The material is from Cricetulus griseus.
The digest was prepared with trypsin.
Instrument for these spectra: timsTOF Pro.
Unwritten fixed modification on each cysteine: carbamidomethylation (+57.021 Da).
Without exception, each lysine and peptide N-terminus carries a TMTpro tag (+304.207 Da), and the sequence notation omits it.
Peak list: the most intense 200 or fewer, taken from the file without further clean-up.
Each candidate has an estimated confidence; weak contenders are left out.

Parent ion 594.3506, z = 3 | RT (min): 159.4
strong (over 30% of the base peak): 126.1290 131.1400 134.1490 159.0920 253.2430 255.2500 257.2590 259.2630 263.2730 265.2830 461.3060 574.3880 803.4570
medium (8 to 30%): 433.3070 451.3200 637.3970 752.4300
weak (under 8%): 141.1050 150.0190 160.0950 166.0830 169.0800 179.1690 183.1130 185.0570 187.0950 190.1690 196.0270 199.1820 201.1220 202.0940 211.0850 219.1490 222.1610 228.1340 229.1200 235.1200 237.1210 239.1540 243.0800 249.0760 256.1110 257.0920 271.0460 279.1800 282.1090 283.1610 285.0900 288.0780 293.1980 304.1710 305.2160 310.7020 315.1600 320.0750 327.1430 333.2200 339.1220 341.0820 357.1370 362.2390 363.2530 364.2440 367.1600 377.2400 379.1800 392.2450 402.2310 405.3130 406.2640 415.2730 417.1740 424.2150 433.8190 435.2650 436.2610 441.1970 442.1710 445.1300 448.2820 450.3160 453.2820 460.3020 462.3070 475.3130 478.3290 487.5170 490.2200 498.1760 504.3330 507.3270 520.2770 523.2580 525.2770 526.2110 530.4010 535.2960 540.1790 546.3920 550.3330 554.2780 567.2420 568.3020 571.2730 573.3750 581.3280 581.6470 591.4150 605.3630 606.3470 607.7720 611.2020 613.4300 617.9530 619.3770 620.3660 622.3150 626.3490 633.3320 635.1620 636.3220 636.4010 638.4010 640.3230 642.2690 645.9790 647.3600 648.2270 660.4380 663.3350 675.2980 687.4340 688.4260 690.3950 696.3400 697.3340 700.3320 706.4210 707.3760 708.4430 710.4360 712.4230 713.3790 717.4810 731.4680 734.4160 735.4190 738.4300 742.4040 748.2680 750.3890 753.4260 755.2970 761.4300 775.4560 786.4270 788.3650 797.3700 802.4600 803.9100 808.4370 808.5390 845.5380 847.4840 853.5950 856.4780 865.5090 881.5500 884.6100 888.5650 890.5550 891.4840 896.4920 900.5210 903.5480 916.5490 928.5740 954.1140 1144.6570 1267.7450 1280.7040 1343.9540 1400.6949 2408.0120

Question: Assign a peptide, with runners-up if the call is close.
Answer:
1. GVINDILDWK	99%

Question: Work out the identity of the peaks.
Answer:
126.1290	reporter
131.1400	reporter
134.1490	reporter
159.0920	imm. W
160.0950	imm. W M+1
305.2160	tag ion
362.2390	b1
433.3070	a2
451.3200	y1
461.3060	b2
462.3070	b2 M+1
546.3920	a3
574.3880	b3
620.3660	y2-NH3
637.3970	y2
638.4010	y2 M+1
660.4380	a4
688.4260	b4
734.4160	y3-H2O
735.4190	y3-H2O M+1
752.4300	y3
786.4270	b5-NH3
803.4570	b5
847.4840	y4-H2O
865.5090	y4
916.5490	b6
1144.6570	b8

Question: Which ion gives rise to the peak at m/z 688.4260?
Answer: m/z 688.4260 corresponds to b4, i.e. the first 4 residues (GVIN), charge 1+.

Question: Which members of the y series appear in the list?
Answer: y1, y2, y3 and y4.

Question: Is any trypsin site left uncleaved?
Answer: No site was missed.

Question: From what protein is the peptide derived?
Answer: Acetyl-CoA carboxylase 1 (Acaca, A0A8C2N3F7), residues 2238 to 2247 (shared; other genes: 1).